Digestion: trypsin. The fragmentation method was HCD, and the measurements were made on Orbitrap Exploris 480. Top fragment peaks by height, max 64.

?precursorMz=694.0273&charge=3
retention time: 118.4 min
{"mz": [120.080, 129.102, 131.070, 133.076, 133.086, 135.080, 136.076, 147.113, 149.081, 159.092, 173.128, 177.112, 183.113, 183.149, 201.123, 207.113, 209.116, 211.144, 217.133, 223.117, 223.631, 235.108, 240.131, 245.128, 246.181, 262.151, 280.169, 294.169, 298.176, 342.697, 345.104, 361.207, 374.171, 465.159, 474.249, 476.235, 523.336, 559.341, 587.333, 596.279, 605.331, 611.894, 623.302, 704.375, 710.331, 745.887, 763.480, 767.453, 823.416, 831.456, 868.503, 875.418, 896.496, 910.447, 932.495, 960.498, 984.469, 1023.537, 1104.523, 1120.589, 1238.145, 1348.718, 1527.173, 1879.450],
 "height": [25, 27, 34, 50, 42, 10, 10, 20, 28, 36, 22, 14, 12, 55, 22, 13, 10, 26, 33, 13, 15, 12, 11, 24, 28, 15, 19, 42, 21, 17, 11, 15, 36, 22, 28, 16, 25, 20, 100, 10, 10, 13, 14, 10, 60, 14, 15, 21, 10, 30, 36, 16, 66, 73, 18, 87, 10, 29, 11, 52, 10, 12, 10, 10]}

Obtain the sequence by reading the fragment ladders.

The neutral mass of the precursor (m/z 694.0273, 3+) is 2079.060 Da.

Here is the y series, read from the C-terminus and starting from water plus a proton (19.018):
y1 147.113: +128.095 = K
y2 246.181: +99.068 = V
y3 361.207: +115.026 = D
y4 476.235: +115.028 = D
y5 623.302: +147.067 = F
y6 710.331: +87.029 = S
y7 823.416: +113.085 = L/I
y8 910.447: +87.031 = S
y9 1023.537: +113.090 = L/I
y10 1120.589: +97.052 = P
Delta (MH+ - last y): 959.48 = an open gap

b ions read from the N-terminal end; the starting point is a proton (1.007):
b ion 474.249: +473.242 = an open gap
b ion 587.333: +113.084 = L/I
b ion 831.456: +244.123 = a gap that could be F + P, or L/I + M
b ion 960.498: +129.042 = E

So far the sequence reads {473.242}L{244.123}EPLSLSFDDVK, with masses in place of the unread parts. Leu and Ile weigh the same, so both are written L.

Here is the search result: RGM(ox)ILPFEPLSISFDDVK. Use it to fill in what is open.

Gap 473.242 -> RGM(ox)I (473.242)
Gap 244.123 -> PF (244.121)
Calculated mass 2079.071 Da; observed 2079.060 Da.

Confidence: 0.99
Interpreted peaks:
* 587.333 = b5
* 960.498 = b8
* 910.447 = y8
* 896.496 = b8-CH4SO
* 710.331 = y6
* 1120.589 = y10
* 294.169 = b5++
* 374.171 = internal-PFE
* 831.456 = b7
* 1023.537 = y9
* 246.181 = y2
* 474.249 = b4
* 129.102 = y1-H2O
* 120.080 = immonium F
* 523.336 = b5-CH4SO
* 465.159 = internal-SFDD
* 298.176 = internal-PLS
* 767.453 = b7-CH4SO
* 147.113 = y1
* 559.341 = a5
* 932.495 = a8
* 342.697 = b6++
* 476.235 = y4
* 361.207 = y3
* 623.302 = y5
* 823.416 = y7